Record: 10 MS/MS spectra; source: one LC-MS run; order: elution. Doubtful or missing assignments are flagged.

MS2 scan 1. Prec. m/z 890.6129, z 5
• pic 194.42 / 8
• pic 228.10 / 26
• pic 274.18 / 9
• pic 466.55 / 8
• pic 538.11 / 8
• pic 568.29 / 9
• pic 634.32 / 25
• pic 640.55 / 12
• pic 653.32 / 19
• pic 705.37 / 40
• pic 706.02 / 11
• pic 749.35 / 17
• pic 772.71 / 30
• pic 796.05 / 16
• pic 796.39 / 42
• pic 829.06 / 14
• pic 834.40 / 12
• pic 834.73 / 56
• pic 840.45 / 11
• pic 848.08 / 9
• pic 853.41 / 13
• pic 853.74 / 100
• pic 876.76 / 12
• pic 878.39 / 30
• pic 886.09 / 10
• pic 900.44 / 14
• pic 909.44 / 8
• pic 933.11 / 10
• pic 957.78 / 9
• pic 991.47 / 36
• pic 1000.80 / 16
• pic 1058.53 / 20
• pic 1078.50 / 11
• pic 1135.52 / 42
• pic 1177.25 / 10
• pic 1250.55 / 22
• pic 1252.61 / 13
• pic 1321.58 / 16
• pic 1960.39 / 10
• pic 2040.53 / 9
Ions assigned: y2 = 274.18, y5 = 634.32, y6 = 749.35, y7 = 878.39, y8 = 991.47, y9 = 1078.50, y10 = 1135.52, y11 = 1250.55, y12 = 1321.58, b9 2+ = 705.37, b12 2+ = 840.45, b16 2+ = 1058.53, b16 3+ = 706.02, b18 3+ = 772.71, b19 3+ = 796.39, b20 3+ = 834.73, b21 3+ = 853.74, b22 3+ = 886.09, b25 3+ = 957.78, b26 3+ = 1000.80
Best hit: (tmt)-TASVEYK(tmt)GDGGRHPSDEAAN(deam)GPASGEQADGSLEDSC(cam)IVR (likely); (tmt)-TASVEYK(tmt)GDGGRHPSDEAANGPASGEQADGSLEDSC(cam)IVR via the M+1 peak (unlikely)

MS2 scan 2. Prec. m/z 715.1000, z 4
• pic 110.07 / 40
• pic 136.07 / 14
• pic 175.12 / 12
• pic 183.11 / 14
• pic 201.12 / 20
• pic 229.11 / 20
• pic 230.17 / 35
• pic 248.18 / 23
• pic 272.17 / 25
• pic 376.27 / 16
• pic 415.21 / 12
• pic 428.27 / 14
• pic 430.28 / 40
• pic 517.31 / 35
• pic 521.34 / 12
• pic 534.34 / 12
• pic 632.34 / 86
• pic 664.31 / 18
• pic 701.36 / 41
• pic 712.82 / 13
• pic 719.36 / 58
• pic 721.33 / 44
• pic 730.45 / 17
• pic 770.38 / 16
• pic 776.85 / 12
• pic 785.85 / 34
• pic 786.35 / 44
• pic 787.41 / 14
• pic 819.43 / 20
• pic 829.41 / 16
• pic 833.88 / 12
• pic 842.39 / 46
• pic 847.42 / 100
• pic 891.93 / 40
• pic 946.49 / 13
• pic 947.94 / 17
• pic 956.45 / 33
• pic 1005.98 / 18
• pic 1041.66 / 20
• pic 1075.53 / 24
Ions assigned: y1 = 175.12, y2 = 272.17, y3 = 428.27, y6 = 787.41, y11 2+ = 664.31, y12 2+ = 721.33, y13 2+ = 785.85, y14 2+ = 842.39, y15 2+ = 891.93, y16 2+ = 956.45, y17 2+ = 1005.98, b2 = 430.28, b3 = 517.31, b4 = 632.34, b5 = 719.36, b6 = 847.42, b7 = 946.49, b8 = 1075.53, y6-NH3 = 770.38, y12-NH3 2+ = 712.82, y13-H2O 2+ = 776.85, y14-NH3 2+ = 833.88, y16-NH3 2+ = 947.94, b5-H2O = 701.36, b6-H2O = 829.41, a6 = 819.43, internal IS-H2O = 183.11, internal IS = 201.12, internal VE = 229.11, imm(H) = 110.07, intact tag = 230.17, y13 2+ 13C = 786.35
Best hit: (tmt)-SISN(deam)SQVEVLENC(cam)GHSVVMERPR (confident)
Precursor mass error: -12.3 ppm | Bond coverage: 15 of 22 | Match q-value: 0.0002

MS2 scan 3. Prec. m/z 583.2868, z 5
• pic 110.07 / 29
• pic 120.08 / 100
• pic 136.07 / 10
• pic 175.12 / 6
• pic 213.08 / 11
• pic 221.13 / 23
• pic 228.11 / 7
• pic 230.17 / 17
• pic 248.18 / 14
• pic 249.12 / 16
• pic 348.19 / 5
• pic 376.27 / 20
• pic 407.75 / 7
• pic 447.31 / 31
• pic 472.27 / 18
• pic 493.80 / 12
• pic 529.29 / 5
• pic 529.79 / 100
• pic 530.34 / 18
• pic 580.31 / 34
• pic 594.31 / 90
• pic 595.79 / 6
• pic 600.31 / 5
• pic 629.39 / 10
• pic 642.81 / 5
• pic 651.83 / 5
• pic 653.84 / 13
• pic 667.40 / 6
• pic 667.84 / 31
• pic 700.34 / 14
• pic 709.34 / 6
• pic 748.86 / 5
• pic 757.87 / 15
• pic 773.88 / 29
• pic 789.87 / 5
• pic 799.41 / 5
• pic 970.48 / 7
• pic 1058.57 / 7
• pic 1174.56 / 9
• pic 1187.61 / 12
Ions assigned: y1 = 376.27, y2 = 447.31, y12 2+ = 789.87, b5 2+ = 407.75, b6 2+ = 472.27, b7 = 1058.57, b7 2+ = 529.79, b8 = 1187.61, b8 2+ = 594.31, b9 2+ = 667.84, b11 2+ = 773.88, y3-CH4SO = 530.34, y4-CH4SO = 667.40, y12-CH4SO 2+ = 757.87, b3-NH3 = 629.39, internal PD = 213.08, imm(H) = 110.07, imm(F) = 120.08, intact tag = 230.17
Best hit: (tmt)-LRFPAEDEFPDLSSHN(-nh3)NHM(ox)AK(tmt) (unlikely); (tmt)-LRFPAEDEFPDLSSHNN(-nh3)HM(ox)AK(tmt) (unlikely)

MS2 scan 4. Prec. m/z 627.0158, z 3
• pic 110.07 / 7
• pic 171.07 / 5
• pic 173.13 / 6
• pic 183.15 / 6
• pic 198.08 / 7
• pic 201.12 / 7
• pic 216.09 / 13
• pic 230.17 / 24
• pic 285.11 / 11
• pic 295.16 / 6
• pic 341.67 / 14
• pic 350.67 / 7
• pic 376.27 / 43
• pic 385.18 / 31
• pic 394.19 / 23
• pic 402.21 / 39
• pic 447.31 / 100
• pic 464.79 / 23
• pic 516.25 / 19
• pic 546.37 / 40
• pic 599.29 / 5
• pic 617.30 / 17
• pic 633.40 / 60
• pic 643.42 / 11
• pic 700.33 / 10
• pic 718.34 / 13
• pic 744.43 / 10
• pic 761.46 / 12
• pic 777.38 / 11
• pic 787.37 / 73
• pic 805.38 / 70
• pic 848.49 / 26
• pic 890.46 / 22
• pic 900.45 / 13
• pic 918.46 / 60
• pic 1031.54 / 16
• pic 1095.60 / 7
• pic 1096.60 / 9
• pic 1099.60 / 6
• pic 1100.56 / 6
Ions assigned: y1 = 376.27, y2 = 447.31, y3 = 546.37, y4 = 633.40, y5 = 761.46, y6 = 848.49, b2 = 402.21, b3 = 516.25, b4 = 617.30, b5 = 718.34, b6 = 805.38, b7 = 918.46, b8 = 1031.54, y5-NH3 = 744.43, b2-NH3 = 385.18, b4-H2O = 599.29, b5-H2O = 700.33, b6-H2O = 787.37, b7-H2O = 900.45, b9-H2O = 1100.56, a6 = 777.38, a7 = 890.46, internal SL-CO = 173.13, internal NT-H2O = 198.08, internal SL = 201.12, internal NT = 216.09, intact tag = 230.17
Best hit: (tmt)-GN(deam)NTTSLLSQSVAK(tmt) (probable)
Precursor mass error: -11.1 ppm | Bond coverage: 12 of 13 | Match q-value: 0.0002

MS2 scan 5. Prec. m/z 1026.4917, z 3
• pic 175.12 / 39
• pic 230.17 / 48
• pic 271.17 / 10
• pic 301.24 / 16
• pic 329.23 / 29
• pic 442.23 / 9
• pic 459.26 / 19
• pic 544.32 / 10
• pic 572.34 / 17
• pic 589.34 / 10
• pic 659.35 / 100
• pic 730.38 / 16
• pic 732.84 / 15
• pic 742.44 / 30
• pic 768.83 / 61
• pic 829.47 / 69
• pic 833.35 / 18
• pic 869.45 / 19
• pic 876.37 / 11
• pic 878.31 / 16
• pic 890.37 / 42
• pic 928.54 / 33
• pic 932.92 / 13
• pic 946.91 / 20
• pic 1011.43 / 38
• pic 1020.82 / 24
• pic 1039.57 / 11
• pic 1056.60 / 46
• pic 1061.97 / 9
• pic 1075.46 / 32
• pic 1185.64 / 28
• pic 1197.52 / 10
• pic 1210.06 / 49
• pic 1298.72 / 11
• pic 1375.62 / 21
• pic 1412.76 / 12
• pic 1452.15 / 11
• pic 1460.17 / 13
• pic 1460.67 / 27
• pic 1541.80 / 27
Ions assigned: y1 = 175.12, y4 = 459.26, y5 = 572.34, y7 = 742.44, y8 = 829.47, y9 = 928.54, y10 = 1056.60, y11 = 1185.64, y12 = 1298.72, y13 = 1412.76, y14 = 1541.80, y21 2+ = 1210.06, b1 = 329.23, b3 = 544.32, b4 = 659.35, b5 = 730.38, b11 2+ = 768.83, b12 2+ = 833.35, b13 2+ = 890.37, b14 2+ = 946.91, b15 2+ = 1011.43, b16 2+ = 1075.46, y2-NH3 = 271.17, y4-NH3 = 442.23, y10-NH3 = 1039.57, b6-NH3 = 869.45, a1 = 301.24, prec-NH3 3+ = 1020.82, intact tag = 230.17
Best hit: (tmt)-VTNDARENEM(diox)DENLEQVSGIIGNLR (probable)
Precursor mass error: -13.0 ppm | Bond coverage: 15 of 24 | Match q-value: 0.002

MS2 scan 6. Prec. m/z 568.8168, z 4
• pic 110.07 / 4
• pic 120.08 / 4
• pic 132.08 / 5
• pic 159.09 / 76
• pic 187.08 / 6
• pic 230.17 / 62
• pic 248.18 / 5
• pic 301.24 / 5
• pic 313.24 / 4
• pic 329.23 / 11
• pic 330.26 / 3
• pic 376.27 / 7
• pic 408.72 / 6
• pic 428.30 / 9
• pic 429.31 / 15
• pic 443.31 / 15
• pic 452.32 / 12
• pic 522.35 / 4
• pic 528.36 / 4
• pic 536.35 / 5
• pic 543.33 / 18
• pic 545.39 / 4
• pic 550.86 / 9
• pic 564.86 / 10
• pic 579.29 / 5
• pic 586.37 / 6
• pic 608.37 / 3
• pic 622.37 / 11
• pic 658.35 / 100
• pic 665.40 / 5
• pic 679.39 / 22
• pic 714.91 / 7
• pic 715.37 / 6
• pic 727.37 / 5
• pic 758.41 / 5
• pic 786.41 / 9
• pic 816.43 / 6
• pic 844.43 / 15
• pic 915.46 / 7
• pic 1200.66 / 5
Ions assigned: none
Best hit: no confident match

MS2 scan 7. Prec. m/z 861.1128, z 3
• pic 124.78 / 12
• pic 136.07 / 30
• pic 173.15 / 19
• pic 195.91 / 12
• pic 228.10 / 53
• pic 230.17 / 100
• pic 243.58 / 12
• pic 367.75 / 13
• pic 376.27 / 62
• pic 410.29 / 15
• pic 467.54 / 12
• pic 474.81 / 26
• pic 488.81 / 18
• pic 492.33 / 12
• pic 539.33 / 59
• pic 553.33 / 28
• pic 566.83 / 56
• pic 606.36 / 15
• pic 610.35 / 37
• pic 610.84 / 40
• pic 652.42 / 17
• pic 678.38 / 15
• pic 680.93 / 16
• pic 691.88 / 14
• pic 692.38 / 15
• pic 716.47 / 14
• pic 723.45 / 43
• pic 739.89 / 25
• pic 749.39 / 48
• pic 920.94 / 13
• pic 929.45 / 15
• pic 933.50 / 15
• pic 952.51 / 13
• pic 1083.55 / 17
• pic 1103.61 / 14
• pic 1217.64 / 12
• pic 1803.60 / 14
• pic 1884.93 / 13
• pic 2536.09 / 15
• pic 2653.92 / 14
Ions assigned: y1 = 376.27, y2 = 539.33, y3 = 652.42, y4 = 723.45, y6 = 952.51, y7 = 1083.55, b2 2+ = 367.75, b4 2+ = 488.81, b5 2+ = 553.33, b6 2+ = 610.84, b7 2+ = 692.38, b8 2+ = 749.39, b11 2+ = 929.45, b2-H2O = 716.47, b11-NH3 2+ = 920.94, imm(Y) = 136.07, intact tag = 230.17
Best hit: (tmt)-FK(tmt)LEEN(deam)YNMNDALYK(tmt) via the M+1 peak (probable)
Bond coverage: 11 of 14

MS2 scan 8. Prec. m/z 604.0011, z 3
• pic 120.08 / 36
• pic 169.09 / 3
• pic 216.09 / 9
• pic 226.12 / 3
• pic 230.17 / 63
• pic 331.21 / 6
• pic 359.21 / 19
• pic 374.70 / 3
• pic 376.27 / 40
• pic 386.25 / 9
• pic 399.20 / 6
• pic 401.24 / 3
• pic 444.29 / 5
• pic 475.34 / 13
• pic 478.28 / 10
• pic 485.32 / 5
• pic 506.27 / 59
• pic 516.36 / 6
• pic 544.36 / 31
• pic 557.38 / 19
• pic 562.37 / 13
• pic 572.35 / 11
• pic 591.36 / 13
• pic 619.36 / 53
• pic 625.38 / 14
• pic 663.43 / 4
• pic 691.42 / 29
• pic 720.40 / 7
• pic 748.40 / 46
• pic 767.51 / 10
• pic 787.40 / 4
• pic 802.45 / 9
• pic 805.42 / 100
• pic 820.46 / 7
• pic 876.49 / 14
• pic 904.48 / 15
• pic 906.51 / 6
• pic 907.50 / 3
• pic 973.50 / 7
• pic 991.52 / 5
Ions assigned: y1 = 376.27, y2 = 475.34, y3 = 544.36, y4 = 691.42, y6 = 906.51, b1 = 359.21, b2 = 506.27, b3 = 619.36, b4 = 748.40, b5 = 805.42, b6 = 904.48, b7 = 991.52, y5-NH3 = 802.45, y5-H2O 2+ = 401.24, b5-H2O = 787.40, b7-H2O = 973.50, a1 = 331.21, a2 = 478.28, a3 = 591.36, a4 = 720.40, a6 = 876.49, internal S(-h2o)V = 169.09, internal SQ = 216.09, imm(F) = 120.08, intact tag = 230.17
Best hit: (tmt)-EFIEGVSQFS(-h2o)VK(tmt) (probable)
Precursor mass error: -14.5 ppm | Bond coverage: 11 of 11 | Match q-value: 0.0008

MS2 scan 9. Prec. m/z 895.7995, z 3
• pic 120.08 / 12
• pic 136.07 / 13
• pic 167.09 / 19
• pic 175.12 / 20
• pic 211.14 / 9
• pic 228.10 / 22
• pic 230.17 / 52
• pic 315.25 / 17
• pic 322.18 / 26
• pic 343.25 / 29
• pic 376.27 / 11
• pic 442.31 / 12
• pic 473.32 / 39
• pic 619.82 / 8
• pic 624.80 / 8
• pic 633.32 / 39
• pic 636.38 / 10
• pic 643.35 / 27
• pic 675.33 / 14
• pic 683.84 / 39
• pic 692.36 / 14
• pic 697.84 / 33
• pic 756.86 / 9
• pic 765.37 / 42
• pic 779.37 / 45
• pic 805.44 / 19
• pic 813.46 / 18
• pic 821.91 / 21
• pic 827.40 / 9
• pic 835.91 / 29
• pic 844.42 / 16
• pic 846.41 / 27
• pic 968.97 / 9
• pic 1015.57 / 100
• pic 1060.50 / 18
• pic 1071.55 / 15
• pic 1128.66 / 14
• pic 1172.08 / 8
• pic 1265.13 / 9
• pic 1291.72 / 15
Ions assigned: y1 = 175.12, y2 = 322.18, y6 = 692.36, y7 = 805.44, y9 = 1015.57, y10 = 1128.66, y11 = 1291.72, y20 2+ = 1172.08, b1 = 343.25, b4 = 643.35, b6 = 844.42, b8 = 1071.55, b9 2+ = 633.32, b10 2+ = 697.84, b11 2+ = 779.37, b12 2+ = 835.91, y6-NH3 = 675.33, b6-NH3 = 827.40, b9-NH3 2+ = 624.80, a1 = 315.25, internal LP = 211.14, imm(F) = 120.08, imm(Y) = 136.07, intact tag = 230.17
Best hit: (tmt)-IANDNSLNH(cam)EYLPILGLAEFR (probable)
Precursor mass error: -13.3 ppm | Bond coverage: 12 of 20 | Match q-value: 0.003

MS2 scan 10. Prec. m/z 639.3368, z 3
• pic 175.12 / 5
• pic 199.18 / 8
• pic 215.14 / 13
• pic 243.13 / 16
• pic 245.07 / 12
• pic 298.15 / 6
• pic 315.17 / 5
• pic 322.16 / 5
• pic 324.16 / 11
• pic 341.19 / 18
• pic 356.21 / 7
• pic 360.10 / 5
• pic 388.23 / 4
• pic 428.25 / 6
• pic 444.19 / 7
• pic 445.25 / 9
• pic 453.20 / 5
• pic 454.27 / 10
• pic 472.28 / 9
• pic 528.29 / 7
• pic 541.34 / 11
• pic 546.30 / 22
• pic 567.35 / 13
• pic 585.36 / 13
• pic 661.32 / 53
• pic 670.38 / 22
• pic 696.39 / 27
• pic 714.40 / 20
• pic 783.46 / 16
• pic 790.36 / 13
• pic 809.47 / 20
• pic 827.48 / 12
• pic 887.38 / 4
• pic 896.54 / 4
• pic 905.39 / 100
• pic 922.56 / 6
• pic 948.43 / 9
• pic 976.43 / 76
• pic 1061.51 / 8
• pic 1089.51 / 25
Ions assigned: y1 = 175.12, y4 = 472.28, y5 = 585.36, y6 = 714.40, y7 = 827.48, b2 = 388.23, b3 = 445.25, b4 = 546.30, b5 = 661.32, b6 = 790.36, b7 = 905.39, b8 = 976.43, b9 = 1089.51, y3-H2O = 341.19, y4-H2O = 454.27, y5-H2O = 567.35, y6-H2O = 696.39, y7-H2O = 809.47, y8-H2O = 922.56, b4-H2O = 528.29, b7-H2O = 887.38, a8 = 948.43, a9 = 1061.51, internal LT = 215.14, internal IE = 243.13, internal DE = 245.07, internal LIE = 356.21, internal DED = 360.10
Best hit: (tmt)-GTGTDEDALIEILTT(-h2o)R (possible); (tmt)-GTGTDEDALIEILT(-h2o)TR (possible)

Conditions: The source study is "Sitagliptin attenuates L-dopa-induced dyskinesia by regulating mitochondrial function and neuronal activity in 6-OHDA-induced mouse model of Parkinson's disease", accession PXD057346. Species sampled: Mus musculus. Conditions of this sample: run type: fraction series; material: striatum; mixed conditions: vehicle + L-dopa and sitagliptin + L-dopa; fraction: fraction 09. The digestion used trypsin. Instrument: Orbitrap Exploris 240; fragmentation: HCD.